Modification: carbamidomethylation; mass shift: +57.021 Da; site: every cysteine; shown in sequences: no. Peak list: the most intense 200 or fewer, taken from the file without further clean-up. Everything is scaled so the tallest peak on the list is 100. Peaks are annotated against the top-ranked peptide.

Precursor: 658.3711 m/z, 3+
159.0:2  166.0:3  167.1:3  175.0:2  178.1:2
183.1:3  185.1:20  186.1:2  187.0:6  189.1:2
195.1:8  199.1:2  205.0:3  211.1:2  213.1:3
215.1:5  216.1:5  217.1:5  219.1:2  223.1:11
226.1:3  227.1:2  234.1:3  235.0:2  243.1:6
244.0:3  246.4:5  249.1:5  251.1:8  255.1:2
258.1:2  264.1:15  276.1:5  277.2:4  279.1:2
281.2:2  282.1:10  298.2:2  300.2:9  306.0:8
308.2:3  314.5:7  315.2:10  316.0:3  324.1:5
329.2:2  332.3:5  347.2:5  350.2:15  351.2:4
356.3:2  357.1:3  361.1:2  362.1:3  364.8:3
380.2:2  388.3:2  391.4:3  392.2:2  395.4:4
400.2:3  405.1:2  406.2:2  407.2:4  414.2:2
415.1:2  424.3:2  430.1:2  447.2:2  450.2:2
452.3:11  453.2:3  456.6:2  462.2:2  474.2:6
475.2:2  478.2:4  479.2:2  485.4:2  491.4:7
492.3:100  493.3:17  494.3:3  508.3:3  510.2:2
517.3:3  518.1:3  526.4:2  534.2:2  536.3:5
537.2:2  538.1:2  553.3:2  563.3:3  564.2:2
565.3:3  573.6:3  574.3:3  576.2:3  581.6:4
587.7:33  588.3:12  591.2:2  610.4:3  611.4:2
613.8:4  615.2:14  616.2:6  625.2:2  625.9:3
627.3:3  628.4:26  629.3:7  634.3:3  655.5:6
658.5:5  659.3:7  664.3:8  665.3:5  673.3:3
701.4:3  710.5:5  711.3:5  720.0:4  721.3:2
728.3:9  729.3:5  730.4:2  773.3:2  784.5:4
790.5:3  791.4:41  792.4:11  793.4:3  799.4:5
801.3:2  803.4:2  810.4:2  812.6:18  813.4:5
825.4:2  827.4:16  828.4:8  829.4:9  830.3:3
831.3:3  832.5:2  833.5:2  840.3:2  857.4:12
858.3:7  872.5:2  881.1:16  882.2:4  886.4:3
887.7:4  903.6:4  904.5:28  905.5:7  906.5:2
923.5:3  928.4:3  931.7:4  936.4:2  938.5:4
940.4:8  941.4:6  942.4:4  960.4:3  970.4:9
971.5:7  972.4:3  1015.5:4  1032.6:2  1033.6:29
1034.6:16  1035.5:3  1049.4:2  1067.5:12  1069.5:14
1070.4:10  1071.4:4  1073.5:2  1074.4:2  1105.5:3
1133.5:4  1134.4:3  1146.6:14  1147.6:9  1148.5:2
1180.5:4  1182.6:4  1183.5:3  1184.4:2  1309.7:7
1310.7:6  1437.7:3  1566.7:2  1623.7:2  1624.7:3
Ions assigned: y1 185.1 | y2 282.1 | y4 492.3 | y5 628.4 | y5++ 315.2 | y6 791.4 | y7 904.5 | y8 1033.6 | y9 1146.6 | y10 1309.7 | y11 1437.7 | y13++ 812.6 | y14++ 881.1 | y14+++ 587.7 | b2 213.1 | b3 350.2 | b4 407.2 | b5 536.3 | b6 664.3 | b7 827.4 | b8 940.4 | b9 1069.5 | b10 1182.6 | y2-H2O 264.1 | b3 13C 351.2 | y4 13C 493.3 | b5 13C 537.2 | y5 13C 629.3 | y6 13C 792.4 | b7 13C 828.4 | y7 13C 905.5 | b8 13C 941.4 | y8 13C 1034.6 | b9 13C 1070.4 | y9 13C 1147.6 | b10 13C 1183.5 | y10 13C 1310.7
Proposed peptides:
  VLHGEQYLELYK(+8)PLPR(+10) - confident
Error: +0.7 ppm
Bond coverage: 13 of 15
Taxon: Homo sapiens
Precursor neutral mass: 1972.091 Da

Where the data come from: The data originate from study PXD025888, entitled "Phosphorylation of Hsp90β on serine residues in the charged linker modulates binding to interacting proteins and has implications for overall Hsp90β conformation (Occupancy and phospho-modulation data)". In terms of species, the sample is from Homo sapiens. The mass spectrometer was Orbitrap Fusion. Expect fragment mass errors of up to 0.5 m/z.